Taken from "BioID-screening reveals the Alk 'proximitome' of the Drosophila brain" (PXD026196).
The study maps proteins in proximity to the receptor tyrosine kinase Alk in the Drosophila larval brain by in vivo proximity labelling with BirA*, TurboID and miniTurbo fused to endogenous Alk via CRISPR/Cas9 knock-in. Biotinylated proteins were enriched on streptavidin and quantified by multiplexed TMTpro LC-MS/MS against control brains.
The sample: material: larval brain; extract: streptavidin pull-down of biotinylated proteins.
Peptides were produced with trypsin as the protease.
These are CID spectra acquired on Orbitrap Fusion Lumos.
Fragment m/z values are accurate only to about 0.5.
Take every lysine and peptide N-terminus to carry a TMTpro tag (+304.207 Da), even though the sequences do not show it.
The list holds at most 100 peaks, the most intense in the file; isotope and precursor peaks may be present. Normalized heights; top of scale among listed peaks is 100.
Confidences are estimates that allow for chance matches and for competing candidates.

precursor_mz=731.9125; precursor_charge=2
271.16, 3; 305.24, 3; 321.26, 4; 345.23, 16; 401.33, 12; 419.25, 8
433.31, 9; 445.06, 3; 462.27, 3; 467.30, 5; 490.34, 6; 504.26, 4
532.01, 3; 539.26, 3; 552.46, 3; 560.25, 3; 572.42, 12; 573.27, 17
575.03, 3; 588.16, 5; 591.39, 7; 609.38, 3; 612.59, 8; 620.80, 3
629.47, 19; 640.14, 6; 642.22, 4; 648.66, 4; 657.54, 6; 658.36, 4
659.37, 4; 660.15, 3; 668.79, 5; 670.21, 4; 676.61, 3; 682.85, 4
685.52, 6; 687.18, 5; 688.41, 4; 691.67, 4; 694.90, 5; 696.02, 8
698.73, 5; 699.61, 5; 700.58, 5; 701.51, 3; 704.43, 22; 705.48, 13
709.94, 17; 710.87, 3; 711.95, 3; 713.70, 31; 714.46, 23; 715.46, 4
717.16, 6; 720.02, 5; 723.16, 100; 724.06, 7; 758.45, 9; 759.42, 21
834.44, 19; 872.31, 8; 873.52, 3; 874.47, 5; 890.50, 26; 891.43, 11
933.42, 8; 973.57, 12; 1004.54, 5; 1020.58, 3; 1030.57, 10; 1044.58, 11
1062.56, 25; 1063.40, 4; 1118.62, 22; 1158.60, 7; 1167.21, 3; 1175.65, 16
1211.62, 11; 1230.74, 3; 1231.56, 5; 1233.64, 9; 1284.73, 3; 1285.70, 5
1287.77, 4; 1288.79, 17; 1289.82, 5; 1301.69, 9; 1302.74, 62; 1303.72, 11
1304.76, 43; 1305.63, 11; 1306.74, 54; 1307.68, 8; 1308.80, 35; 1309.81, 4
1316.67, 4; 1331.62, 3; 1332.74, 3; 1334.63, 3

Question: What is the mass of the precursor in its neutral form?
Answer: First m/z − 1.00728, then × 2: 1461.810 Da.

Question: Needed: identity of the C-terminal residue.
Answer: Arginine, symbol R.

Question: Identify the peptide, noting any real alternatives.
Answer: NATNEVEIIR (99%)

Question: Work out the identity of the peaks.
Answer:
401.33: y3
419.25: b1
462.27: a2
490.34: b2
573.27: b3-H2O
591.39: b3
629.47: y5
723.16: prec-H2O²⁺
758.45: y6
834.44: b5
973.57: y8
1044.58: y9 or b7-H2O
1062.56: b7
1063.40: b7+i
1158.60: b8-NH3
1175.65: b8
1288.79: b9
1289.82: b9+i